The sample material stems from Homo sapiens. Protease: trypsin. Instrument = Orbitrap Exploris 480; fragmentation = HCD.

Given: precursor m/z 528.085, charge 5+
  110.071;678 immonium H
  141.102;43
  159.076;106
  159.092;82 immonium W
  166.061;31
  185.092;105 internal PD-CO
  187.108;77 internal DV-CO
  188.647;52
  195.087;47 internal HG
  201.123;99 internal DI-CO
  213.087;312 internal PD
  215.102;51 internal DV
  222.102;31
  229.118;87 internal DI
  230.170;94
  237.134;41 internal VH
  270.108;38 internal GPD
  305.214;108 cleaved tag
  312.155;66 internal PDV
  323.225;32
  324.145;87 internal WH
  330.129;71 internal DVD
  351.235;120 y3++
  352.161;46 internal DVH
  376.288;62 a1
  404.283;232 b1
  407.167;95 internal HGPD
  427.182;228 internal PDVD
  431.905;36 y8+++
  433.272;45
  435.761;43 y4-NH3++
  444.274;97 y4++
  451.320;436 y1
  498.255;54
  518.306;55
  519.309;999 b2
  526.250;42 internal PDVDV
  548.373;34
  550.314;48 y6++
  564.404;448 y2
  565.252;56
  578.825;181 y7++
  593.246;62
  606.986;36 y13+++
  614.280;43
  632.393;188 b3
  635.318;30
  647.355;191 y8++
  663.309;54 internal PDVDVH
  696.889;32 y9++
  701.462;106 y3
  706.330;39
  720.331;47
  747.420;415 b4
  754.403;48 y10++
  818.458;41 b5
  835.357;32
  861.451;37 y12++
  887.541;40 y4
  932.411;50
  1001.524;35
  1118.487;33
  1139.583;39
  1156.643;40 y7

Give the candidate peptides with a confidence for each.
{"(tmtpro)-VDIDAPDVDVHGPDWHLK(tmtpro)": "99%"}

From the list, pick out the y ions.
y1, y2, y3, y4, y6, y7, y8, y9, y10, y12 and y13.